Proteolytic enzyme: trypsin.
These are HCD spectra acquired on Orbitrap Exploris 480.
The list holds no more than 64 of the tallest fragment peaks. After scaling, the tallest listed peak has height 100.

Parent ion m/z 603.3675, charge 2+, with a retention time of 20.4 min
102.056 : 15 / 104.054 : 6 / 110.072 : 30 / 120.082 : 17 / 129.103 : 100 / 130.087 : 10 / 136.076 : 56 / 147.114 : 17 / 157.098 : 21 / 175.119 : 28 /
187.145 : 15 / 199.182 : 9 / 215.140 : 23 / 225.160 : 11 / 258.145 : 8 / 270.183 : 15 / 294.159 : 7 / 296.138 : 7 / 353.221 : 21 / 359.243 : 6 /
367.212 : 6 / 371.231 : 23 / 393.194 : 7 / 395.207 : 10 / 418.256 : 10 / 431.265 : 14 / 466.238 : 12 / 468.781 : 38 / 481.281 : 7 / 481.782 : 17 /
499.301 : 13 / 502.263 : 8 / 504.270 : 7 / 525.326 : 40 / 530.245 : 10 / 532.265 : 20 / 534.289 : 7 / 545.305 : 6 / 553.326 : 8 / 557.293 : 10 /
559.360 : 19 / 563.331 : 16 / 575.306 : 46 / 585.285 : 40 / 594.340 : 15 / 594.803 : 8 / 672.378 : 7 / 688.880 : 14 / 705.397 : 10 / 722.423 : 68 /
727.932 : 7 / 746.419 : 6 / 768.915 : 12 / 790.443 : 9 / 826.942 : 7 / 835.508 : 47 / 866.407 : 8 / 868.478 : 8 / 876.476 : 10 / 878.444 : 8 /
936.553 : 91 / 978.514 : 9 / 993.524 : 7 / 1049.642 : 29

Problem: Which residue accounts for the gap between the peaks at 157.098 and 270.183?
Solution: The distance between the peaks is 113.085, which fits the residue mass of leucine or isoleucine (L/I), 113.084.

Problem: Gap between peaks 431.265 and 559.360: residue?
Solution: Spacing 128.095 -> lysine (K), residue mass 128.095.

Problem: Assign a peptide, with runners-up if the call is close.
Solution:
#1 GVITIYKGNLK [very strong]

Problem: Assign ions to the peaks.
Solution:
129.103  a2
130.087  y1-NH3
136.076  Imm-Y
147.114  y1
157.098  b2
187.145  internal IT-CO
215.140  internal IT
270.183  b3
353.221  b4-H2O
371.231  b4
418.256  y7++
431.265  y4
468.781  y8++
525.326  y9++
559.360  y5
705.397  y6-NH3
722.423  y6
835.508  y7
936.553  y8
1049.642  y9